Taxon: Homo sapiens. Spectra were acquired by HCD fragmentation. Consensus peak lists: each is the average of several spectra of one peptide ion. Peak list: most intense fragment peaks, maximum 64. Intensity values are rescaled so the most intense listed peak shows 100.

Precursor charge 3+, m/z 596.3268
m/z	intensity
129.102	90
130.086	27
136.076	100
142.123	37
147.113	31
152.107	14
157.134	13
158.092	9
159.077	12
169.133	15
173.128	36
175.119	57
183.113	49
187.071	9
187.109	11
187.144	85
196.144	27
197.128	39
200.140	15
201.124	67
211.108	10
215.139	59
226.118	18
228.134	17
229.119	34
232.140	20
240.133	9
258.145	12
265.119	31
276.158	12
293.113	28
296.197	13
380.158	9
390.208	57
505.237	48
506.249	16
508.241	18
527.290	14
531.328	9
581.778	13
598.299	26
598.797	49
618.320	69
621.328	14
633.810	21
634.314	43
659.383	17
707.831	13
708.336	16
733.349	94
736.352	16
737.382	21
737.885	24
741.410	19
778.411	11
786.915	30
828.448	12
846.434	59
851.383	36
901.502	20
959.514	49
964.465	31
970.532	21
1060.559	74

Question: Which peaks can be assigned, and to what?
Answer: 175.12 is y1 | 390.21 is y3 | 505.24 is y4 | 618.32 is y5 | 733.35 is y6 | 846.43 is y7 | 959.51 is y8 | 1060.56 is y9 | 737.38 is y13(2+) | 786.92 is y14(2+) | 215.14 is b2 | 828.45 is b8 | 158.09 is y1-NH3 | 778.41 is y14-NH3(2+) | 197.13 is b2-H2O | 296.20 is b3-H2O | 187.14 is a2 | 173.13 is int(TV-CO) | 183.11 is int(TV-H2O) | 201.12 is int(TV) | 229.12 is int(LD) | 240.13 is int(TVG-H2O) | 258.15 is int(TVG) | 506.25 is y4 M+1 | 737.89 is y13(2+) M+1

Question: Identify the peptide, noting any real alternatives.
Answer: LTVGNNKTLLDIDNTR - secure

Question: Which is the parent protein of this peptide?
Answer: Keratin, type I cytoskeletal 9 (KRT9, P35527), residues 218 to 233.

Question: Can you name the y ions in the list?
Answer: y1, y3, y4, y5, y6, y7, y8, y9, y13 and y14.

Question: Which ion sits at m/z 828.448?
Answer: mz=828.448; ion=b8; description=the first 8 residues (LTVGNNKT), charge 1+